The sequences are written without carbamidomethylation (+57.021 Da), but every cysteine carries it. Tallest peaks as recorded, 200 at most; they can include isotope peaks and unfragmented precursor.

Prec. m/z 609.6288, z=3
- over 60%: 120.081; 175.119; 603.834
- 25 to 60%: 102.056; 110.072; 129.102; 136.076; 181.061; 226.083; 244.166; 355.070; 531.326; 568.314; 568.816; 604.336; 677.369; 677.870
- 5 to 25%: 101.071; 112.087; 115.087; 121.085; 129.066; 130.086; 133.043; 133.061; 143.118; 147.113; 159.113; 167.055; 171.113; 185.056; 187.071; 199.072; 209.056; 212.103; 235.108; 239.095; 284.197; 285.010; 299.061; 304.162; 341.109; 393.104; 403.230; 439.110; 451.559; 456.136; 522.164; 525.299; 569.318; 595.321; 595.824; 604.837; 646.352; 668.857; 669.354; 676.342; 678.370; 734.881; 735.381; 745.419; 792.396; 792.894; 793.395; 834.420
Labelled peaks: 120.08 [immonium F]; 603.83 [y10^2+]; 175.12 [y1]; 604.34 [y10^2+ isotope]; 677.37 [y11^2+]; 568.31 [y9^2+]; 102.06 [a1]; 226.08 [b2-H2O]; 531.33 [y4]; 677.87 [y11^2+ isotope]; 568.82 [y9^2+ isotope]; 734.88 [y12^2+]; 735.38 [y12^2+ isotope]; 341.11 [b3-H2O]; 604.84 [y10^2+ 2nd isotope]; 456.14 [b4-H2O]; 792.89 [y13^2+ isotope]; 678.37 [y11^2+ 2nd isotope]; 235.11 [internal SF]; 595.32 [y10-NH3^2+]; 569.32 [y9^2+ 2nd isotope]; 745.42 [y6]; 668.86 [y11-NH3^2+]; 112.09 [immonium R-NH3]; 595.82 [y10-NH3^2+ isotope]; 646.35 [y5]; 669.35 [y11-NH3^2+ isotope]; 793.40 [y13^2+ 2nd isotope]; 792.40 [y13^2+]; 121.09 [immonium F isotope]; 304.16 [y2]; 403.23 [y3]
Peptide matches:
- ENDDFASFRVDKVER - 99%
Theoretical neutral mass: 1825.8595 Da
Precursor mass error: +2.8 ppm
Share of listed intensity explained: 60%
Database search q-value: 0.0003
Protein's organism: Equus caballus
Precursor neutral mass: 1825.865 Da

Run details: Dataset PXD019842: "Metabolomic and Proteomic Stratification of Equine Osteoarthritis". This sample is of Equus caballus origin. Proteolytic enzyme: trypsin. Mass spectrometer: Q Exactive.